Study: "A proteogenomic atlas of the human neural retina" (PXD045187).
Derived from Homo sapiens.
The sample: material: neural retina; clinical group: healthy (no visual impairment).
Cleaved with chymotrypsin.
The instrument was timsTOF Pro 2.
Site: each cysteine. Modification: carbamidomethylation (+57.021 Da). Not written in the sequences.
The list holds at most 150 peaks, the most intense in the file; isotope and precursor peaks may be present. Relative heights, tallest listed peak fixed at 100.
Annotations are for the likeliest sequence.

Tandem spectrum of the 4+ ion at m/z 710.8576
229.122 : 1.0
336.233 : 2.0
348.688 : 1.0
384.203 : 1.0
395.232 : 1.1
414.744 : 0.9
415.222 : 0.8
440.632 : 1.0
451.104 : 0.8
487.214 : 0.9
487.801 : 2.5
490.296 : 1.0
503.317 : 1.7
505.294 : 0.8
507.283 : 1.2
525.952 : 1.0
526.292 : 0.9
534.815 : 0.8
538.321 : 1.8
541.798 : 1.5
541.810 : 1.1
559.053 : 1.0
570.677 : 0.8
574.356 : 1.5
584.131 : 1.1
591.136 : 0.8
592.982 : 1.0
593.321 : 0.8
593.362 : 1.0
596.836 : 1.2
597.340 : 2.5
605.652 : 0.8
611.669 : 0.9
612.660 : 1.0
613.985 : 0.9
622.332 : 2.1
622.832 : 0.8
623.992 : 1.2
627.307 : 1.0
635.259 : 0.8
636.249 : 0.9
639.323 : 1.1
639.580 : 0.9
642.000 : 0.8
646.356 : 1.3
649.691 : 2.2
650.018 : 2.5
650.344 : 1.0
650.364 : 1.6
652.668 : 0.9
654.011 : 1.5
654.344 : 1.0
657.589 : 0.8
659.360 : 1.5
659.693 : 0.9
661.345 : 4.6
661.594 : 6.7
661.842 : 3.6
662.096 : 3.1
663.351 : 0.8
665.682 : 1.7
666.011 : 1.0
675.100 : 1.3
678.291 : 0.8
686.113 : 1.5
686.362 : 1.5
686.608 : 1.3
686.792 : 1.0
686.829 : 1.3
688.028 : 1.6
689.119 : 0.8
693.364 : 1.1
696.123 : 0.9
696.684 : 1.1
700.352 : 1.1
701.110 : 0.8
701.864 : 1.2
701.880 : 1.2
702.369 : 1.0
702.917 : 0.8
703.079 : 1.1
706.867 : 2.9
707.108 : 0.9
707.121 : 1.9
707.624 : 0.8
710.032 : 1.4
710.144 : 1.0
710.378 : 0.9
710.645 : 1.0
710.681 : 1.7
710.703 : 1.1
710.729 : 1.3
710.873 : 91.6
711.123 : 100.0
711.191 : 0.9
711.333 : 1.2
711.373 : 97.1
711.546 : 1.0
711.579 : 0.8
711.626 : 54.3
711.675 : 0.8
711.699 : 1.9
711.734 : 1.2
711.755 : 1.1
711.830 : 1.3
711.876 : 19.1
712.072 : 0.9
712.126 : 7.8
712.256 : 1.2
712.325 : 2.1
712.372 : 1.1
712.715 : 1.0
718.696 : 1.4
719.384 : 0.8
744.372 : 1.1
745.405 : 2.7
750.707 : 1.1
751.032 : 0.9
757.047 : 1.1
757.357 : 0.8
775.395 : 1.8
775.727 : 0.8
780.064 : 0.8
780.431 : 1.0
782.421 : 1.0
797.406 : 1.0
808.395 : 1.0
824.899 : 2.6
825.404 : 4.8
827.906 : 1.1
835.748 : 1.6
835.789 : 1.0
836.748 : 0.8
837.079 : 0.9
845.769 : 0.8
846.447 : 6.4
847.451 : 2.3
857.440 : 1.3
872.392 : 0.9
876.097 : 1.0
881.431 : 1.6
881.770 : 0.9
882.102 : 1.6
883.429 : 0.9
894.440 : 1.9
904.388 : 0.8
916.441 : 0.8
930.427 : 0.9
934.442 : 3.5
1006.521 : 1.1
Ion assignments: 711.123 parent(4+) isotope, 711.373 parent(4+) 2nd isotope, 710.873 parent(4+), 711.626 parent(4+) 3rd isotope, 661.594 y26(4+) isotope, 846.447 y9, 825.404 y17(2+) isotope, 661.345 y26(4+), 661.842 y26(4+) 2nd isotope, 662.096 y26(4+) 3rd isotope, 745.405 y8, 824.899 y17(2+), 487.801 y10(2+), 650.018 y20(3+) isotope, 847.451 y9 isotope, 649.691 y20(3+), 894.440 b8, 775.395 b15(2+), 538.321 y11(2+), 665.682 b19(3+), 503.317 y5, 688.028 y21(3+), 882.102 y26(3+) 2nd isotope, 835.748 y25(3+), 881.431 y26(3+), 650.364 y20(3+) 2nd isotope, 686.362 y27(4+) isotope, 574.356 y6, 686.113 y27(4+), 686.608 y27(4+) 2nd isotope, 646.356 y13(2+), 596.836 b11(2+), 701.864 b14-H2O(2+), 593.362 b5, 592.982 y18(3+), 702.369 b14-H2O(2+) isotope, 666.011 b19(3+) isotope, 650.344 y20(3+) 2nd isotope, 883.429 b17(2+), 881.770 y26(3+) isotope, 593.321 y18(3+) isotope, 780.064 b23(3+), 415.222 y9-NH3(2+)
Rank 1: VVHEKADDLGKGGNEESTKTGNAGSRLA
Confidence in the match: very likely, 85%
Alternative assignments: none of these [long shot, 15%]
Mods: none
Molecular formula: C116H194N38O45
Theoretical neutral mass: 2839.4060 Da
Matched intensity: 75%
Bond coverage: 15 of 27
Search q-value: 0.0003
Taxon: Homo sapiens
Cleavage: one end was not made by the enzyme
Order not fixed by the main ion series: E4-K5, A6-D7, L9-G10, G12-E15, E16-S17, G21-N22, G24-A28